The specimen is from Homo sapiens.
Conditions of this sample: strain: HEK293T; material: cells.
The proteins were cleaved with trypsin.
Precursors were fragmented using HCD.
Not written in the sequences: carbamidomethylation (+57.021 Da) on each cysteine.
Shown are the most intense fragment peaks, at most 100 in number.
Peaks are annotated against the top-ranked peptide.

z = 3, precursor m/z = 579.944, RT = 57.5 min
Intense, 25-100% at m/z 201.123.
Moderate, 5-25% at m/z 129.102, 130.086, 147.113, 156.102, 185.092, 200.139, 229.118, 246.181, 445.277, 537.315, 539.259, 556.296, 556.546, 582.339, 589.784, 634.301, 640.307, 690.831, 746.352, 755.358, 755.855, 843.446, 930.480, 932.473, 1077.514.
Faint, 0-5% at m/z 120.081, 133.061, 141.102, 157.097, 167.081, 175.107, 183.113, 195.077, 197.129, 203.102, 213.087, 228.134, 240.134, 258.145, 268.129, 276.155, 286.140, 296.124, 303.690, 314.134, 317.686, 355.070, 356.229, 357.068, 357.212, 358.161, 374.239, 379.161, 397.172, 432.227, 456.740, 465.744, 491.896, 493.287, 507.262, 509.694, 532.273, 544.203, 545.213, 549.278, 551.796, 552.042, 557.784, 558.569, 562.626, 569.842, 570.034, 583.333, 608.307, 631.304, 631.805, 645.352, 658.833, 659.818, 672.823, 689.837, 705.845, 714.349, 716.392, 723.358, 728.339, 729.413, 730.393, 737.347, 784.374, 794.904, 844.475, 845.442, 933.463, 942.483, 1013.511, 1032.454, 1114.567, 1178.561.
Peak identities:
147.113,y1
246.181,y2
374.239,y3
445.277,y4
582.339,y5
843.446,y7
930.480,y8
465.744,y8²⁺
1077.514,y9
539.259,y9²⁺
1178.561,y10
589.784,y10²⁺
640.307,y11²⁺
690.831,y12²⁺
755.358,y13²⁺
229.118,b2
358.161,b3
129.102,y1-H2O
130.086,y1-NH3
356.229,y3-H2O
357.212,y3-NH3
456.740,y8-H2O²⁺
1013.511,y9-CH4SO
507.262,y9-CH4SO²⁺
1114.567,y10-CH4SO
557.784,y10-CH4SO²⁺
608.307,y11-CH4SO²⁺
631.304,y11-H2O²⁺
658.833,y12-CH4SO²⁺
723.358,y13-CH4SO²⁺
746.352,y13-H2O²⁺
201.123,a2
175.107,internal TT-CO
185.092,internal TT-H2O
200.139,internal QV-CO
203.102,internal TT
228.134,internal QV
120.081,immonium F
631.805,y11-H2O²⁺+i
755.855,y13²⁺+i
Best candidate: DIETTTM[Oxidation]SNFHAQVK (99%)
Formula: C73H116N20O27S
Theoretical neutral mass: 1736.8039 Da
Share of listed intensity explained: 64%
Backbone bonds with an ion: 12 of 14
From protein: Lysine-specific demethylase RSBN1L (RSBN1L, Q6PCB5)
Species: Homo sapiens
Observed mass: 1736.810 Da
Residues whose order the peaks leave open: D1-I2, N9-F10